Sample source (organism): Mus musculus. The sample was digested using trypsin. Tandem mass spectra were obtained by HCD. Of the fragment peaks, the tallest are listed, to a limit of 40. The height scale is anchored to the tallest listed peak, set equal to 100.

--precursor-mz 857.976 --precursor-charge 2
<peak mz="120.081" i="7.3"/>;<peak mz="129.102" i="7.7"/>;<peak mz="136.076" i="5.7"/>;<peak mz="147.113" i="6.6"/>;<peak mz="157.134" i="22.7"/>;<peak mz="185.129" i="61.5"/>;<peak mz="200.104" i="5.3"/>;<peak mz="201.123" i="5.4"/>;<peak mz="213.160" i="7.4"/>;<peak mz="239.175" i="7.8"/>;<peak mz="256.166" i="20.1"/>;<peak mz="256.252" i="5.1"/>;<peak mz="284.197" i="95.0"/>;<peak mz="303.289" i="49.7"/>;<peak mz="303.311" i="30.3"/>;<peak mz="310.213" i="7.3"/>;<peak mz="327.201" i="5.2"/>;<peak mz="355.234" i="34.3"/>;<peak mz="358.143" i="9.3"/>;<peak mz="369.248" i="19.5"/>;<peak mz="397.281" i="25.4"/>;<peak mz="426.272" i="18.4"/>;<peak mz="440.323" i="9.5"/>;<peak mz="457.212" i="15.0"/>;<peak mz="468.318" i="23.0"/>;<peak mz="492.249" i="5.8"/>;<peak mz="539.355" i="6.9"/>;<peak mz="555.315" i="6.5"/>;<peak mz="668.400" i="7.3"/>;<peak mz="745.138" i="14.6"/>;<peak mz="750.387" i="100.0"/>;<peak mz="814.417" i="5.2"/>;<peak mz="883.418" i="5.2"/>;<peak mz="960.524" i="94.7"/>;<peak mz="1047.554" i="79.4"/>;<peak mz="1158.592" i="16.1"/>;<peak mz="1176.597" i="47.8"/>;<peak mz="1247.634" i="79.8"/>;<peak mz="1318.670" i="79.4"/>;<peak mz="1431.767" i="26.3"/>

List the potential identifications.
ALVLAAESPLPMEVFK (99%)

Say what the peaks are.
120.081 is immonium F, 129.102 is y1-H2O, 147.113 is y1, 157.134 is a2, 185.129 is b2, 213.160 is internal-LV, 256.166 is internal-LAA, 284.197 is b3, 355.234 is internal-VLAA, 358.143 is internal-PME, 397.281 is b4, 440.323 is a5, 457.212 is internal-PMEV, 468.318 is b5, 539.355 is b6, 668.400 is b7, 750.387 is y6, 960.524 is y8, 1047.554 is y9, 1158.592 is y10-H2O, 1176.597 is y10, 1247.634 is y11, 1318.670 is y12, 1431.767 is y13